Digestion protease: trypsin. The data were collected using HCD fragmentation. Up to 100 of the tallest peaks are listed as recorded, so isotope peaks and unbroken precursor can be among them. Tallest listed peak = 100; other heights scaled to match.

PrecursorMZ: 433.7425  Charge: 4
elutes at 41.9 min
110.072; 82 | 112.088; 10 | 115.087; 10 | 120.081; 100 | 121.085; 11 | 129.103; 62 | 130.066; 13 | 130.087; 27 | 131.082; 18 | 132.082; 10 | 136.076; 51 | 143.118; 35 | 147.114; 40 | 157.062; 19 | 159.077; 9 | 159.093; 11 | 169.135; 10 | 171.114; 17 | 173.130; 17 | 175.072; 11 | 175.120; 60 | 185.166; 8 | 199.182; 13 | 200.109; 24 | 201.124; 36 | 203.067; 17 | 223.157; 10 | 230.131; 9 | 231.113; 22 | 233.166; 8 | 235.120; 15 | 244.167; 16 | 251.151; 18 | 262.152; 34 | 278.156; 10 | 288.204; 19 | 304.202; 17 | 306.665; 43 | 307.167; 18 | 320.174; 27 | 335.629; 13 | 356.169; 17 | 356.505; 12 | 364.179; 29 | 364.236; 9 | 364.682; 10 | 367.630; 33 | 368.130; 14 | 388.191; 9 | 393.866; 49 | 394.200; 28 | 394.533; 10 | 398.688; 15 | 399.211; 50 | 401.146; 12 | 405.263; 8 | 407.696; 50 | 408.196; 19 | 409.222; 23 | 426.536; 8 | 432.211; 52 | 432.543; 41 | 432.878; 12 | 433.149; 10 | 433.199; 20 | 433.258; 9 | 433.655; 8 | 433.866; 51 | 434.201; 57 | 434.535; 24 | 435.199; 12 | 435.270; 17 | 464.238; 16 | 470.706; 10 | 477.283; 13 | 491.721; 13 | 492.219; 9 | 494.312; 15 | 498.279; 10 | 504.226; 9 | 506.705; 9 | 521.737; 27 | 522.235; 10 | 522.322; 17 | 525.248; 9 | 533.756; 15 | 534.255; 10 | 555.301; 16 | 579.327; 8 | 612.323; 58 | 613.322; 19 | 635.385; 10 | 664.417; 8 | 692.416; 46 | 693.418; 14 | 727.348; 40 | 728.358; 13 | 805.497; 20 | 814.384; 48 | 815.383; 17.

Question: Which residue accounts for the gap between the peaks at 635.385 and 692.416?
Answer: Gap 57.031: glycine (G), residue mass 57.021.

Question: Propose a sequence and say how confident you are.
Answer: GTLHLIGLLSDGGVHSR (firm)

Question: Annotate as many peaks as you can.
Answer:
ion	m/z
imm. H	110.072
imm. R-NH3	112.088
a2	131.082
int(IG-CO)	143.118
b2	159.077
int(IG)	171.114
int(LS-CO)	173.130
int(SD-CO)	175.072
y1	175.120
y3++	200.109
int(LS)	201.124
int(SD)	203.067
int(LH-CO)	223.157
a3	244.167
int(LH)	251.151
y2	262.152
y5++	278.156
y6++	306.665
y6++ M+1	307.167
y7++	364.179
int(LHL)	364.236
y7++ M+1	364.682
y8-H2O++	398.688
y3	399.211
y8++	407.696
y8++ M+1	408.196
b4	409.222
y9++	464.238
y4	498.279
y5	555.301
y6	612.323
y6 M+1	613.322
b6	635.385
a7	664.417
b7	692.416
b7 M+1	693.418
y7	727.348
y7 M+1	728.358
b8	805.497
y8	814.384
y8 M+1	815.383

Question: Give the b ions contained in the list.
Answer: b2, b4, b6, b7 and b8.

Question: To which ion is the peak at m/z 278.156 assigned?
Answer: The ion at m/z 278.156 is y5++, corresponding to the last 5 residues (GVHSR), charge 2+.